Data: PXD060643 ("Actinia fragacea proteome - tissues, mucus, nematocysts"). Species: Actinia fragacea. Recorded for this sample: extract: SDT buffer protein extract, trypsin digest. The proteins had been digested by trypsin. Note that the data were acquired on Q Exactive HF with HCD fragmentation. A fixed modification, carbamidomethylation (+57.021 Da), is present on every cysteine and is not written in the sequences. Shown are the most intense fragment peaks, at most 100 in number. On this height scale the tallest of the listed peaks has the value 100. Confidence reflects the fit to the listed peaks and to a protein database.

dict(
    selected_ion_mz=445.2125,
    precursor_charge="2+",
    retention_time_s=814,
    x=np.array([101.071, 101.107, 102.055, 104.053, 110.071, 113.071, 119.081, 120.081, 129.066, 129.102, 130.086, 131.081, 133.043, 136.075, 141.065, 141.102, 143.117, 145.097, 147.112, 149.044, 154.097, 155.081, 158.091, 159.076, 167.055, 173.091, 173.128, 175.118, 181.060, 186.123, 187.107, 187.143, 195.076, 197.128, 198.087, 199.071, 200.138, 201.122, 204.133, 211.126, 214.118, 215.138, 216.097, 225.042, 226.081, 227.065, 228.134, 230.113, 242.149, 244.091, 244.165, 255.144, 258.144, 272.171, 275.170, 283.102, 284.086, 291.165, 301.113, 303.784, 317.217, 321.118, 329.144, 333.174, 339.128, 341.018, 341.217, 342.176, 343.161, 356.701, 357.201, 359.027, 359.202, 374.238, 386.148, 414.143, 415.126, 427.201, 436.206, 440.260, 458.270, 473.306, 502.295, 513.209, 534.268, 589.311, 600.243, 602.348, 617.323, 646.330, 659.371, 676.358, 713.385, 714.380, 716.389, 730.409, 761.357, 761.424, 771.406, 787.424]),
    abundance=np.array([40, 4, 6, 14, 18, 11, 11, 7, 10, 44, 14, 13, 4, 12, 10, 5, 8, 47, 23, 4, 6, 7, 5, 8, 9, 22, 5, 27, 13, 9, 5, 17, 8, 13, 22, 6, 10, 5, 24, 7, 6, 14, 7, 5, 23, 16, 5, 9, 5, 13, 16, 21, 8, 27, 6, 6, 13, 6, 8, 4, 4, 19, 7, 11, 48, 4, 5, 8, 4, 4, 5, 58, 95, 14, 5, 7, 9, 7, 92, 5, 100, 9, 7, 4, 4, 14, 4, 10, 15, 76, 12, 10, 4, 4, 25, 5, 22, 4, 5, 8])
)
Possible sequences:
- QDGMVSPR (near certain)
Backbone bonds with an ion: 7 of 7; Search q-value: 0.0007; Source protein: Ropporin-1-like protein (LOC116307209, A0A6P8J159); Position in protein: 201-208; Order not shown by the fragments: none
Interpreted peaks: y1 (175.118), y2 (272.171), y3 (359.202), y4 (458.270), y5 (589.311), y6 (646.330), y7 (761.357), b2 (244.091), b3 (301.113), y1-NH3 (158.091), y2-NH3 (255.144), y3-NH3 (342.176), y4-H2O (440.260), b2-H2O (226.081), b2-NH3 (227.065), b3-H2O (283.102), b3-NH3 (284.086), b4-H2O (414.143), b4-NH3 (415.126), b5-H2O (513.209), b6-H2O (600.243), a1 (101.071), a2 (216.097), precursor-H2O++ (436.206), internal VS (187.107), imm M (104.053)